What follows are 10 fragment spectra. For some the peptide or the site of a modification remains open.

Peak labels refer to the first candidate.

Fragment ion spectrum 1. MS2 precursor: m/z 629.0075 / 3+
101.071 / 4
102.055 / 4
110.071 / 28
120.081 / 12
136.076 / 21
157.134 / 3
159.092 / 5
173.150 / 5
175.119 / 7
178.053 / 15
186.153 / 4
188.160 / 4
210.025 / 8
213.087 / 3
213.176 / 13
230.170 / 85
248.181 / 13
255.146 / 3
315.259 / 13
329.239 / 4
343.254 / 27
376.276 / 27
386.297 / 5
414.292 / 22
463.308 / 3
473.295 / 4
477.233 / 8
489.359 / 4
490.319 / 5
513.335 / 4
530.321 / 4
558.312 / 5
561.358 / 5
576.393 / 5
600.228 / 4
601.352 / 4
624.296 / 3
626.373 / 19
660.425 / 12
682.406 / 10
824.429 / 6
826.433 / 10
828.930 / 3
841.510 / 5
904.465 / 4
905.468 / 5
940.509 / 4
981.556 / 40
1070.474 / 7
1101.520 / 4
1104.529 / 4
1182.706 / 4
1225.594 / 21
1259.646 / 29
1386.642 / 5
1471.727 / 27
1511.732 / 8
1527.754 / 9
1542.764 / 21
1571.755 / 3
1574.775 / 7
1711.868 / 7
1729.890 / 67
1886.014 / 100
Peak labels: 136.076 is imm Y | 230.170 is tag ion | 315.259 is a1 | 343.254 is b1 | 376.276 is y1 | 386.297 is a2 | 414.292 is b2 | 473.295 is y2-NH3 | 490.319 is y2 | 561.358 is y3 | 626.373 is b4 | 660.425 is y4 | 904.465 is b6 | 981.556 is y7 | 1225.594 is b9 | 1259.646 is y9 | 1471.727 is y11 | 1542.764 is y12
Top candidate: (+229.16)-LAPDYDALDVANK(+229.16) plus a sodium ion in place of a proton (+21.982 Da), site not determined - strong

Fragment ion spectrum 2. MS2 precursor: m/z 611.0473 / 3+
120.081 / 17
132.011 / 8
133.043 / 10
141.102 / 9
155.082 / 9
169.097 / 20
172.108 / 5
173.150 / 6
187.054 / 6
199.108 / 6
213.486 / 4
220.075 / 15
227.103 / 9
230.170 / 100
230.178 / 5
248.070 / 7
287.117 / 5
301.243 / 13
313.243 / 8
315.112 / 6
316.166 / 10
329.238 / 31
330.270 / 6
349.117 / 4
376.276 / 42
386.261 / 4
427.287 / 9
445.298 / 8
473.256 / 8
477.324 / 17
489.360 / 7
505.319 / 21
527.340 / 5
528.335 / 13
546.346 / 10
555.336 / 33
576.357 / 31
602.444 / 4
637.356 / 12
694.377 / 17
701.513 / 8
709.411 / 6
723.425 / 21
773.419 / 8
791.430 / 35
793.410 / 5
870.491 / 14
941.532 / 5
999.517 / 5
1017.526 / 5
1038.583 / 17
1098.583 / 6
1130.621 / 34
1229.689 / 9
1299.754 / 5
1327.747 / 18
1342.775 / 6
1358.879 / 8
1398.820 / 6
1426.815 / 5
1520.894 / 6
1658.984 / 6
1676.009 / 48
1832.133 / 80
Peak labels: 230.170 is tag ion | 376.276 is y1 | 473.256 is b2 | 489.360 is y2 | 602.444 is y3 | 701.513 is y4 | 1130.621 is b6 | 1229.689 is b7 | 1342.775 is b8 | 1358.879 is y8
Top candidate: (+229.16)-QDNK(+229.16)ADVILK(+229.16) - moderate

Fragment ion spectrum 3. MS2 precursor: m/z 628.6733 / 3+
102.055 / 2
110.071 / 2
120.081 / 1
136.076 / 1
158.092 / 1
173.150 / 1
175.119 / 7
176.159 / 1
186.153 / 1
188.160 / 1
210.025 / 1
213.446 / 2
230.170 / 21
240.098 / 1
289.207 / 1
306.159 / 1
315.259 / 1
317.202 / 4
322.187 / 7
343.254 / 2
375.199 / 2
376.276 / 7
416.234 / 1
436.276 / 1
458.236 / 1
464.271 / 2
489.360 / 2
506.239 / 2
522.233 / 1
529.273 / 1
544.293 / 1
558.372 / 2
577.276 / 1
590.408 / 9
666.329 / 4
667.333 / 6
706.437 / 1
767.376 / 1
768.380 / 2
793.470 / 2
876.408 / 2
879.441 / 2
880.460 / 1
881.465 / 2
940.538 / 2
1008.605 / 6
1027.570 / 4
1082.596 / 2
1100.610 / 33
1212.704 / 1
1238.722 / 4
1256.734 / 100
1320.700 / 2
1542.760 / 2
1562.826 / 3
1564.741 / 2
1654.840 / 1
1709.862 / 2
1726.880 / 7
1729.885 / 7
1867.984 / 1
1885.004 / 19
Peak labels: 102.055 is imm E | 120.081 is imm F | 158.092 is y1-NH3 | 175.119 is y1 | 230.170 is tag ion | 315.259 is a1 | 322.187 is y2 | 343.254 is b1 | 876.408 is b6 | 1008.605 is y6 | 1320.700 is b8 | 1562.826 is b10
Top candidate: (+229.16)-LGSC(+57.02)NDSK(+229.16)LEFR - moderate

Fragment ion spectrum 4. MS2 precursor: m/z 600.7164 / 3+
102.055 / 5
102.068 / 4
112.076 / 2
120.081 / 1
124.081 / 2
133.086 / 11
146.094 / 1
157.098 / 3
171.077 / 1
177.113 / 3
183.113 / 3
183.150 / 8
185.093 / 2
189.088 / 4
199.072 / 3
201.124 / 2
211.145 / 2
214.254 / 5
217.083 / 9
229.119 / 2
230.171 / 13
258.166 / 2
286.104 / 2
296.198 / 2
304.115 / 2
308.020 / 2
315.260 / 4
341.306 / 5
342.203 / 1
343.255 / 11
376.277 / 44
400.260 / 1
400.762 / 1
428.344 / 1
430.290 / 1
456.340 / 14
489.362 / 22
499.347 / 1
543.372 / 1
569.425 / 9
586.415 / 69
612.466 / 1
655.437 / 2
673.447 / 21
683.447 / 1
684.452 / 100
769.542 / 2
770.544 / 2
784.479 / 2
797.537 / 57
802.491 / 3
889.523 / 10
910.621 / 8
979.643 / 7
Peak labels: 102.055 is imm E | 157.098 is SP-CO internal | 183.113 is IS-H2O internal | 183.150 is PI-CO internal | 185.093 is SP internal | 189.088 is SE-CO internal | 199.072 is SE-H2O internal | 201.124 is IS internal | 211.145 is PI internal | 217.083 is SE internal | 229.119 is LD internal | 230.171 is tag ion | 286.104 is SES-H2O internal | 304.115 is SES internal | 315.260 is a1 | 342.203 is ILD internal | 343.255 is b1 | 376.277 is y1 | 428.344 is a2 | 456.340 is b2 | 489.362 is y2 | 569.425 is b3 | 586.415 is y3 | 655.437 is y4-H2O | 673.447 is y4 | 684.452 is b4 | 769.542 is a5 | 770.544 is a5 isotope | 784.479 is y5-H2O | 797.537 is b5 | 802.491 is y5 | 889.523 is y6 | 910.621 is b6 | 979.643 is b7-H2O
Top candidate: (+229.16)-IILDLISESPIK(+229.16) with an M+1 precursor - strong
Order not shown by the fragments: none

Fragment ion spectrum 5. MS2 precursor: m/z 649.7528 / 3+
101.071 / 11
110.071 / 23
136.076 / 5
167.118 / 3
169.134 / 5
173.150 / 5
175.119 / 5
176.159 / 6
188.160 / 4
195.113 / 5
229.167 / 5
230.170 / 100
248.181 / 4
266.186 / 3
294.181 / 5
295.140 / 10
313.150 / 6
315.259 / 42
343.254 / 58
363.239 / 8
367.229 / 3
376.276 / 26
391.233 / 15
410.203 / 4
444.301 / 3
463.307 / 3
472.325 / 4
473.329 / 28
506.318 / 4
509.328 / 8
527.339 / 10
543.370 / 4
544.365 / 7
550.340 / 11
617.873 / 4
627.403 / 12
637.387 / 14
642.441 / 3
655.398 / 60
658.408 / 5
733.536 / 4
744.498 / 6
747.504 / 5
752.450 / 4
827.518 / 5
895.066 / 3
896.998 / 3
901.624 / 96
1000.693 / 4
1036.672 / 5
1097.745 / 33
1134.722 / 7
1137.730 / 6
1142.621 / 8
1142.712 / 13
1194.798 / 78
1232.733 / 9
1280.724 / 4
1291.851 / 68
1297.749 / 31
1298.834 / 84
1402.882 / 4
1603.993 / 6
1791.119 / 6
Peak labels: 101.071 is imm Q | 167.118 is PP-CO internal | 195.113 is PP internal | 230.170 is tag ion | 294.181 is PPV internal | 295.140 is PSQ-H2O internal | 313.150 is PSQ internal | 315.259 is a1 | 343.254 is b1 | 376.276 is y1 | 391.233 is PPPV internal | 410.203 is PSQP internal | 509.328 is b3-H2O | 527.339 is b3 | 627.403 is a4 | 637.387 is b4-H2O | 655.398 is b4 | 733.536 is y2 | 752.450 is b5 | 901.624 is y4 | 1000.693 is y5 | 1097.745 is y6 | 1194.798 is y7 | 1291.851 is y8 | 1402.882 is y9-NH3 | 1603.993 is y11
Top candidate: (+229.16)-IPSQPPPVPAK(+229.16)K(+229.16) with an M+1 precursor - very strong
Order not shown by the fragments: P2-S3, P9-A10

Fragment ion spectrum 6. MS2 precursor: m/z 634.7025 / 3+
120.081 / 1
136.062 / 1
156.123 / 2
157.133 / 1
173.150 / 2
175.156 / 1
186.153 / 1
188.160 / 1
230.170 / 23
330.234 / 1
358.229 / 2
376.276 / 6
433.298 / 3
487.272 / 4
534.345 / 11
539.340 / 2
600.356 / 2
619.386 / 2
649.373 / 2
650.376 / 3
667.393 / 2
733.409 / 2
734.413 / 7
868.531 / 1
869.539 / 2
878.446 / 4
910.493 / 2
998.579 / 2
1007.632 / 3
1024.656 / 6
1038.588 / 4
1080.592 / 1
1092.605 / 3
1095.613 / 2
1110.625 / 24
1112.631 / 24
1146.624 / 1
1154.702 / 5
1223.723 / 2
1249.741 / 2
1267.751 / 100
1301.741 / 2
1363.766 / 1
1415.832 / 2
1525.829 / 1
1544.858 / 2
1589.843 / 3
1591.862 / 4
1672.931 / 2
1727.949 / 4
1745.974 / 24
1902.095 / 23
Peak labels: 230.170 is tag ion | 330.234 is a1 | 358.229 is b1 | 376.276 is y1 | 487.272 is b2 | 539.340 is y2 | 600.356 is b3 | 650.376 is y3-NH3 | 667.393 is y3 | 878.446 is b5 | 1007.632 is y4-NH3 | 1024.656 is y4 | 1363.766 is b7 | 1415.832 is y7 | 1902.095 is prec
Top candidate: (+229.16)-QEIYDK(+229.16)QYK(+229.16) - strong
Order not shown by the fragments: Y4-D5

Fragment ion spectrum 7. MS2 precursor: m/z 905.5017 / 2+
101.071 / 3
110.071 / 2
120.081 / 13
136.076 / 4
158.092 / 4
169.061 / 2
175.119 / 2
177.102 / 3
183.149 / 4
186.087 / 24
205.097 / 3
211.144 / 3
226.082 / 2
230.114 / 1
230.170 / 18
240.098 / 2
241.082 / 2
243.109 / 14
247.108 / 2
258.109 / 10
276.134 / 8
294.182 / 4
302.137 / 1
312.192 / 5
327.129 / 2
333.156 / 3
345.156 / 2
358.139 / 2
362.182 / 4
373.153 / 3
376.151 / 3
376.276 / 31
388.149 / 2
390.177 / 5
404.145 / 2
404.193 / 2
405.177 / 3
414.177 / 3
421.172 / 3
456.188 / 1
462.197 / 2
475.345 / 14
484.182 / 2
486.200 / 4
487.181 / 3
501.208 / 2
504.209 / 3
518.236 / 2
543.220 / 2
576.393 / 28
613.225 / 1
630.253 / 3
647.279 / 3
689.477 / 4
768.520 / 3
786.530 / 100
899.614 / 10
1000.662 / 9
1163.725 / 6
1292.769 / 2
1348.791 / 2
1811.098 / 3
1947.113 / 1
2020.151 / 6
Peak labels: 101.071 is imm Q | 120.081 is imm F | 136.076 is imm Y | 158.092 is a2 | 169.061 is b2-NH3 | 177.102 is GF-CO internal | 183.149 is IP-CO internal | 186.087 is b2 | 205.097 is GF internal | 211.144 is IP internal | 226.082 is b3-NH3 | 230.114 is QE-CO internal | 230.170 is tag ion | 240.098 is QE-H2O internal | 243.109 is b3 | 258.109 is QE internal | 276.134 is FQ internal | 294.182 is TIP-H2O internal | 312.192 is TIP internal | 333.156 is GFQ internal | 362.182 is a4 | 373.153 is b4-NH3 | 376.276 is y1 | 390.177 is b4 | 404.193 is AGFQ internal | 405.177 is FQE internal | 421.172 is QEY internal | 462.197 is GFQE internal | 475.345 is y2 | 501.208 is b5-NH3 | 518.236 is b5 | 576.393 is y3 | 630.253 is b6-NH3 | 647.279 is b6 | 689.477 is y4 | 768.520 is y5-H2O | 786.530 is y5 | 899.614 is y6 | 1000.662 is y7 | 1163.725 is y8 | 1292.769 is y9
Top candidate: NAGFQEYTIPITVK(+229.16) - very strong
Order not shown by the fragments: N1-A2

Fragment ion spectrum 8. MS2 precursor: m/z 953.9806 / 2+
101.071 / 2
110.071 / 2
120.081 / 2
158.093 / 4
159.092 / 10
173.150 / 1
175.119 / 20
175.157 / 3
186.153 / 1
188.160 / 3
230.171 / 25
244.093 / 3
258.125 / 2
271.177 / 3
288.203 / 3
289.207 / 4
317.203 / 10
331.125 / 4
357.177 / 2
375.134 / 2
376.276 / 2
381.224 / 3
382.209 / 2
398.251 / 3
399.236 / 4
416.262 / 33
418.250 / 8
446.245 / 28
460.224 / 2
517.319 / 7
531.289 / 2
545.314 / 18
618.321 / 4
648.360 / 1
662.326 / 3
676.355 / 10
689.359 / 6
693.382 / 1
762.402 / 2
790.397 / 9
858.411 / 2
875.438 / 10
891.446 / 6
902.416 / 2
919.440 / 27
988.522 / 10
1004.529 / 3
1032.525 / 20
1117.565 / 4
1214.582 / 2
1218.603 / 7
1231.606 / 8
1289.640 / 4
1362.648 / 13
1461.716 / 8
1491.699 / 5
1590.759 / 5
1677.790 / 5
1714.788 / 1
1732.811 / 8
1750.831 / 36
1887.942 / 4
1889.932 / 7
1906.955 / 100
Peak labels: 101.071 is imm Q | 158.093 is y1-NH3 | 159.092 is imm W | 175.119 is y1 | 230.171 is tag ion | 244.093 is NE internal | 258.125 is WA internal | 271.177 is y2-NH3 | 288.203 is y2 | 289.207 is a1 | 317.203 is b1 | 331.125 is SDQ internal | 357.177 is NEI internal | 375.134 is MNE internal | 398.251 is y3-H2O | 399.236 is y3-NH3 | 416.262 is y3 | 418.250 is a2 | 446.245 is b2 | 517.319 is a3 | 531.289 is y4 | 545.314 is b3 | 618.321 is y5 | 648.360 is a4 | 676.355 is b4 | 689.359 is y6 | 762.402 is a5 | 790.397 is b5 | 858.411 is y7-NH3 | 875.438 is y7 | 891.446 is a6 | 902.416 is b6-NH3 | 919.440 is b6 | 988.522 is y8 | 1004.529 is a7 | 1032.525 is b7 | 1117.565 is y9 | 1214.582 is y10-NH3 | 1218.603 is b8 | 1231.606 is y10 | 1289.640 is b9 | 1362.648 is y11 | 1461.716 is y12 | 1491.699 is b11 | 1590.759 is y13 | 1906.955 is prec
Top candidate: (+229.16)-SEVMNEIWASDQIR - very strong
Order not shown by the fragments: none

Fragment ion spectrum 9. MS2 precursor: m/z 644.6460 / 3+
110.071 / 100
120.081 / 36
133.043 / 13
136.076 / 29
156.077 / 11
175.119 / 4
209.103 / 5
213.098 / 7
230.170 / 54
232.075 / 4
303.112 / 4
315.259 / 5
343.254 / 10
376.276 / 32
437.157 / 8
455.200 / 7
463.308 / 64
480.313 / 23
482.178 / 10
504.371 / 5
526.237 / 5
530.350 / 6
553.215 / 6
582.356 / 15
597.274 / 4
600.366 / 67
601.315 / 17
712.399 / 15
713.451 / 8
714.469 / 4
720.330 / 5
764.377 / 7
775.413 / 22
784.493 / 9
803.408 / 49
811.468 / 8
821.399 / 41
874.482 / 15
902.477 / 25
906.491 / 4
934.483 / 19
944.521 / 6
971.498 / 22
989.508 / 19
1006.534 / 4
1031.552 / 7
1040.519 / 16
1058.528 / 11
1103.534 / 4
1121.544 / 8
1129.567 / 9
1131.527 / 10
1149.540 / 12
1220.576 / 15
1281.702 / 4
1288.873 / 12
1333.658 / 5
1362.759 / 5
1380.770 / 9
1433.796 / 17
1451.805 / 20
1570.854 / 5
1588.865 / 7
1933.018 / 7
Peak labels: 110.071 is imm H | 133.043 is imm C(cam) | 136.076 is imm Y | 156.077 is y1 | 213.098 is y2 | 230.170 is tag ion | 303.112 is AAC(+57.02) internal | 455.200 is y5 | 526.237 is y6 | 597.274 is y7 | 601.315 is b4 | 764.377 is b5 | 821.399 is b6 | 906.491 is a7 | 934.483 is b7
Top candidate: (+229.16)-EGGQYGLVAAC(+57.02)AAGGQGH - strong
Order not shown by the fragments: E1-Q4, V8-C11, G14-Q16

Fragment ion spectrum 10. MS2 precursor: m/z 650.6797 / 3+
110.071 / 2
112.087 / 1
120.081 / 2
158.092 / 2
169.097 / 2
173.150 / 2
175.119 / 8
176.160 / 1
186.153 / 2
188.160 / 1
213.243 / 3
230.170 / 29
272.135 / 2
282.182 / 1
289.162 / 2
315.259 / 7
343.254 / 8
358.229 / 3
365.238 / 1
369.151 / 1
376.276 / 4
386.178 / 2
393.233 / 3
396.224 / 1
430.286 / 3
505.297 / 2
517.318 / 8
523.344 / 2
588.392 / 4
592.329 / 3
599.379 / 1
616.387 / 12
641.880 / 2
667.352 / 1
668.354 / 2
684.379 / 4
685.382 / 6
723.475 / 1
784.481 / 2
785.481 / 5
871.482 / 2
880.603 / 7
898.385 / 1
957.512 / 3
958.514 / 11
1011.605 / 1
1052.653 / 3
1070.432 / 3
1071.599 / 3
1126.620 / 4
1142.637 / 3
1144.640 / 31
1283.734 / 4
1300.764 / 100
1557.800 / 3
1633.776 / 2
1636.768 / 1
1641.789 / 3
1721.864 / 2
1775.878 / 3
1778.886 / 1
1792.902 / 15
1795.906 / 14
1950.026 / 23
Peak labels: 120.081 is imm F | 230.170 is tag ion | 365.238 is a1 | 376.276 is y1 | 393.233 is b1 | 523.344 is y2 | 880.603 is y3 | 898.385 is b5 | 1052.653 is y5 | 1070.432 is b7 | 1557.800 is y9 | 1950.026 is prec
Top candidate: (+229.16)-YSC(+57.02)Q(+0.98)EGDK(+229.16)FK(+229.16) - moderate

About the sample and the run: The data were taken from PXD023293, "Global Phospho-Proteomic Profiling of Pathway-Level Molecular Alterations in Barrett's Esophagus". Organism of origin: Homo sapiens. The protein sample was treated with trypsin for digestion. Measured on Q Exactive HF-X. Multiply charged fragments may be listed at their singly charged m/z, since the data were charge-deconvoluted.